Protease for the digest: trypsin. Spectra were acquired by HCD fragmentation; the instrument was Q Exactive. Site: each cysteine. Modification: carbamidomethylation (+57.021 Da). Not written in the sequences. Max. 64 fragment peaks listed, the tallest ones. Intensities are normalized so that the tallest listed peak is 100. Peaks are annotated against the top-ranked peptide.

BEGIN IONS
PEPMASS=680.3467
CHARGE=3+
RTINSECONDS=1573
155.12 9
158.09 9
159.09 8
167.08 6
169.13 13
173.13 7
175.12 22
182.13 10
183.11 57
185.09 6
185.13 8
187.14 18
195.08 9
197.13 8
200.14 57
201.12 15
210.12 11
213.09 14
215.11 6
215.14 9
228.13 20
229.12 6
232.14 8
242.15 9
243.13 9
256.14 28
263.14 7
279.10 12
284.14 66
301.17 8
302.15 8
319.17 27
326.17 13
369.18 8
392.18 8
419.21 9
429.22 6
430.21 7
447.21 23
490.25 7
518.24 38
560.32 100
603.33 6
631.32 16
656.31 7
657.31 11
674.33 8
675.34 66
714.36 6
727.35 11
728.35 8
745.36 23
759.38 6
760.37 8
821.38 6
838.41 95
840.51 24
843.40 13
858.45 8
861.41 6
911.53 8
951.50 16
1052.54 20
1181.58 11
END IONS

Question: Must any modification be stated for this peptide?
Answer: The answer is no.

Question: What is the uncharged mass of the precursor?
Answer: The calculation (m/z − 1.00728) × 3 returns 2038.018 Da.

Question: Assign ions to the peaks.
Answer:
175.12,y1
232.14,y2
319.17,y3
560.32,y5
675.34,y6
838.41,y7
951.50,y8
1052.54,y9
1181.58,y10
228.13,b2
674.33,b5
745.36,b6
858.45,b7
158.09,y1-NH3
215.11,y2-NH3
301.17,y3-H2O
302.15,y3-NH3
429.22,y4-H2O
430.21,y4-NH3
821.38,y7-NH3
210.12,b2-H2O
657.31,b5-NH3
727.35,b6-H2O
728.35,b6-NH3
200.14,a2
169.13,int. VP-CO
185.13,int. AL
187.14,int. TL-CO
197.13,int. VP
201.12,int. DL-CO
215.14,int. TL
229.12,int. DL
242.15,int. LQ
243.13,int. LE
256.14,int. PW-CO
279.10,int. YD
284.14,int. PW
392.18,int. LYD
518.24,int. PWYA
631.32,int. PWYAL
760.37,int. PWYALE
159.09,immonium W

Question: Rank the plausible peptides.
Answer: QVPWYALETLYDLQSGR (99%)

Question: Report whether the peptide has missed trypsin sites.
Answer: Missed sites: 0.

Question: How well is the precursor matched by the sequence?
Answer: Since the calculated m/z is 680.3459, the error works out to +1.1 ppm.

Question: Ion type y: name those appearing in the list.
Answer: y1, y2, y3, y5, y6, y7, y8, y9 and y10.